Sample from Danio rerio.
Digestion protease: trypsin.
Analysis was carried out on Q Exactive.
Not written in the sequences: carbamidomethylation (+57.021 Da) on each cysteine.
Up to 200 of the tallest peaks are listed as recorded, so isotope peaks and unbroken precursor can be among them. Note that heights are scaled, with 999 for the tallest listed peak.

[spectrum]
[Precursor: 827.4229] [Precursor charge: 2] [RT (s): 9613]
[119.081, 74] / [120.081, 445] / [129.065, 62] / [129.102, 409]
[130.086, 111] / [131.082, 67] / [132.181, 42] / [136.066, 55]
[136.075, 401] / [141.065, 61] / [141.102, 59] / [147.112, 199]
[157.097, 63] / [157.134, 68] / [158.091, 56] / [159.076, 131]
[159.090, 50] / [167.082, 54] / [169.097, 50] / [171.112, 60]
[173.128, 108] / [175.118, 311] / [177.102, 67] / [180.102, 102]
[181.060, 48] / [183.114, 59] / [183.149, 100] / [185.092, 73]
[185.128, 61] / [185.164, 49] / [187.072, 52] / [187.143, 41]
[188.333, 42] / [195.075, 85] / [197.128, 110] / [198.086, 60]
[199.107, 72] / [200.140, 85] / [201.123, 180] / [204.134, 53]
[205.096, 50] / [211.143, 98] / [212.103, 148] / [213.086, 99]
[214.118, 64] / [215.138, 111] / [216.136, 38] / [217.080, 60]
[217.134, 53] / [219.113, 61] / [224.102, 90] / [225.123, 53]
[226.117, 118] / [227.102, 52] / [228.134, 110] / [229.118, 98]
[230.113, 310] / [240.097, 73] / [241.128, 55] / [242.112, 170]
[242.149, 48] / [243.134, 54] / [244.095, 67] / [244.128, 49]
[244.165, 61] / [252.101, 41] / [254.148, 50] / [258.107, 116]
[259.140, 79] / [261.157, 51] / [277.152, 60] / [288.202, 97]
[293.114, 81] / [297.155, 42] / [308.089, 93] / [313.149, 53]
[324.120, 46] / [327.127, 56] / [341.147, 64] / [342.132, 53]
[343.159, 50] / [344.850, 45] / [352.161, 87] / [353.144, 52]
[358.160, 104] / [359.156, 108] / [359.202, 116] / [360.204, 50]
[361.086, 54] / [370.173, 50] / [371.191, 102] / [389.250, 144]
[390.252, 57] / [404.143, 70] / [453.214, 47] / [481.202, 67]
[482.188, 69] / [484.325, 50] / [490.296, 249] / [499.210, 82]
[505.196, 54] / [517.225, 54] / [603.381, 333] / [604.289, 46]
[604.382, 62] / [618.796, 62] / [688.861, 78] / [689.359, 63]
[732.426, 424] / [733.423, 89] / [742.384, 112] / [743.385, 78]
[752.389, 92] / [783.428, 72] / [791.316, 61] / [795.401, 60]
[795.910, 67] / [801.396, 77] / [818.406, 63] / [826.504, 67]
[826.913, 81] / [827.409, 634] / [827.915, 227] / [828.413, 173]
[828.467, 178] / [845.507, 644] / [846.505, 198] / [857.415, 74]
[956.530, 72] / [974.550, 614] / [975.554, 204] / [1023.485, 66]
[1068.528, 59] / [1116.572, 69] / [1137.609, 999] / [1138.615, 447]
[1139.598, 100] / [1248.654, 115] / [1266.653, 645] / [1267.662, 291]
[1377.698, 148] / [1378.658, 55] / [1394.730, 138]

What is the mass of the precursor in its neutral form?
1652.831 Da = 2 × (m/z − 1.00728).

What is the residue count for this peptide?
The peptide has 14 residues.

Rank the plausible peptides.
GTTQEYELELTTLR
Probability correct: 0.99

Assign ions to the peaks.
1137.609,y9
1266.653,y10
845.507,y7
974.550,y8
1138.615,y9 isotope
732.426,y6
136.075,Imm-Y
603.381,y5
175.118,y1
230.113,TQ internal
1267.662,y10 isotope
490.296,y4
975.554,y8 isotope
846.505,y7 isotope
242.112,b3-H2O
1377.698,y11-NH3
212.103,TQ-H2O internal
389.250,y3
159.076,b2
258.107,QE internal
1248.654,y10-H2O
215.138,LT internal
197.128,LT-H2O internal
359.156,TQE internal
288.202,y2
733.423,y6 isotope
499.210,b5-H2O
293.114,EY internal
688.861,y11-H2O++
240.097,QE-H2O internal
956.530,y8-H2O
131.082,a2
341.147,TQE-H2O internal
818.406,precursor-H2O++
689.359,y11-H2O++ isotope
604.382,y5 isotope
141.065,b2-H2O
791.316,b7-H2O
390.252,y3 isotope
158.091,y1-NH3
517.225,b5
243.134,EL internal
225.123,EL-H2O internal
370.173,b4-H2O
187.143,LT-CO internal

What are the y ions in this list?
y1, y2, y3, y4, y5, y6, y7, y8, y9 and y10.

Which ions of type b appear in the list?
b2 and b5.